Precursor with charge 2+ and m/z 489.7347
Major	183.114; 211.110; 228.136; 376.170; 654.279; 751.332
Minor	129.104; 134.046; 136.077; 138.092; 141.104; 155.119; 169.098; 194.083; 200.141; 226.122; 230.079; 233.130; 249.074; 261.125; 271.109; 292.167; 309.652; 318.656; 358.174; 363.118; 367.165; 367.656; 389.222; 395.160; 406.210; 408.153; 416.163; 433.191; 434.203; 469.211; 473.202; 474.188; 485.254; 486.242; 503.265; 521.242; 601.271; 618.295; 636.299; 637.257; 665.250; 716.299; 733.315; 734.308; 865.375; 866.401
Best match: LNPYKNDD
Reliability: 99%
Other candidates: nothing close
Modifications: none
Error: +9.6 ppm
Explained intensity: 78%
Bonds covered: 6 of 7
Taxon: Homo sapiens
Peak labels:
134.046  y1
136.077  imm. Y
200.141  a2
211.110  b2-NH3
228.136  b2
230.079  internal ND
233.130  internal PY-CO
249.074  y2
261.125  internal PY
292.167  internal YK
358.174  internal KND
363.118  y3
367.165  y6-H2O 2+
367.656  y6-NH3 2+
376.170  y6 2+
389.222  internal PYK
406.210  internal YKN
433.191  y7 2+
473.202  y4-H2O
474.188  y4-NH3
503.265  internal NPYK
521.242  internal YKND
618.295  internal PYKND
637.257  y5-NH3
654.279  y5
733.315  y6-H2O
734.308  y6-NH3
751.332  y6
865.375  y7

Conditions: The sample was obtained from Homo sapiens. The spectra were recorded with HCD fragmentation.